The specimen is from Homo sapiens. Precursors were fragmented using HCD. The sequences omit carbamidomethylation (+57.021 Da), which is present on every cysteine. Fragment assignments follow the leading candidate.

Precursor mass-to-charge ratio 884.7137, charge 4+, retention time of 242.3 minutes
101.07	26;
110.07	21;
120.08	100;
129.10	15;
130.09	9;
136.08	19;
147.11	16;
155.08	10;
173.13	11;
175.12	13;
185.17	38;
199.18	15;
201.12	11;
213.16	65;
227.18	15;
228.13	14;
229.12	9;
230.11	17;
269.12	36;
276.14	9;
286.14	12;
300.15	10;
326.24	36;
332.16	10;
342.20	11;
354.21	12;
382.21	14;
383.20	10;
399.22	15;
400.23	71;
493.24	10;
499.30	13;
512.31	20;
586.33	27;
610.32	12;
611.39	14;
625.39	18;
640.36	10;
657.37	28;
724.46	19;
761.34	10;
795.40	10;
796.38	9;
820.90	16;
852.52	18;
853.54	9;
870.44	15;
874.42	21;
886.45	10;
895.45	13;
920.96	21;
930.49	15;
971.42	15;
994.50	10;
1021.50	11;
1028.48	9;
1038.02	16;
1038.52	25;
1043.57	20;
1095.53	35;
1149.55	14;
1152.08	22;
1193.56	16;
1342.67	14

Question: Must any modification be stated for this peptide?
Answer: None.

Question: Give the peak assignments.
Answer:
- 120.08: imm F
- 400.23: y4
- 213.16: b2
- 185.17: a2
- 269.12: int PGN
- 326.24: b3
- 1095.53: y20^2
- 657.37: y7
- 586.33: y6
- 101.07: imm Q
- 1038.52: y19^2 iso1
- 1152.08: y21^2
- 920.96: y17^2
- 110.07: imm H
- 1043.57: y10
- 724.46: b7
- 625.39: b6
- 852.52: b8
- 1038.02: y19^2
- 820.90: y15^2
- 399.22: int IDAV
- 227.18: int LI
- 199.18: int LI-CO
- 930.49: y9
- 870.44: y16^2
- 382.21: int VQPG
- 228.13: int VQ
- 1342.67: y25^2
- 895.45: y25^3
- 175.12: y1
- 499.30: y5
- 610.32: int PGNILD
- 286.14: int DAV
- 342.20: int IID
- 201.12: int TV
- 173.13: int TV-CO
- 994.50: y18^2
- 383.20: y4-NH3
- 155.08: int PG
- 300.15: int IDA
- 229.12: int ID

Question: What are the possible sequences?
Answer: VLIIDAVQPGNILDSFTVCNSHVLCIASVPGAR 0.99

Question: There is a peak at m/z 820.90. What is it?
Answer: The m/z 820.90 peak is y15^2, meaning the last 15 residues (CNSHVLCIASVPGAR), charge 2+.